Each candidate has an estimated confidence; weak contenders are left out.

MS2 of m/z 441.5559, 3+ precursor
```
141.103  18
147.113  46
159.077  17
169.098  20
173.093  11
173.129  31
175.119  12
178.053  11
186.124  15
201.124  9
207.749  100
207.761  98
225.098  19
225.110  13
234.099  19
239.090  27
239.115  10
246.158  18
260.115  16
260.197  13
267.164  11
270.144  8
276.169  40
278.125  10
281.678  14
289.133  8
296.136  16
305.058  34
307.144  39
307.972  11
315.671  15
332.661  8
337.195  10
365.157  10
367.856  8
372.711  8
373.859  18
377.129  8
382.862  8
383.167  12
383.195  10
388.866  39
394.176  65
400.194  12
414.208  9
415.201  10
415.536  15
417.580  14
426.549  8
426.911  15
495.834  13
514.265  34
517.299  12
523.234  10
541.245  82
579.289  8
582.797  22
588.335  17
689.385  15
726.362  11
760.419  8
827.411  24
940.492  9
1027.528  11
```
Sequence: GTHSLTK[+57.0215]FSC[+57.0215]K [fairly confident, 90%]
PTMs: carbamidomethylation on K7 and carbamidomethylation on C10; Molecular formula: C56H91N17O18S; Monoisotopic mass: 1321.6449 Da; Precursor error: +0.8 ppm; Bond coverage: 9 of 10; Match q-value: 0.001; From protein: Cystatin-C (Cst3, P21460); Organism: Mus musculus; Precursor neutral mass: 1321.646 Da
Ion assignments:
- y4, 541.245
- y3, 394.176
- y1, 147.113
- y2, 307.144
- y9+++, 388.866
- y8++, 514.265
- y6, 827.411
- y9++, 582.797
- b2, 159.077
- b3, 296.136
- b4, 383.167
- y5, 726.362
- y8, 1027.528
- b3-H2O, 278.125
- b7-NH3++, 383.195
- y4-H2O, 523.234
- b4-H2O, 365.157
- y6++, 414.208
- y7, 940.492
- b6-H2O, 579.289
- y2-H2O, 289.133

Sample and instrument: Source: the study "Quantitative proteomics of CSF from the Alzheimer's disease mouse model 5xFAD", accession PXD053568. The sample was prepared from Mus musculus. Protease for the digest: trypsin. Note that the data were acquired on Q Exactive HF with HCD fragmentation.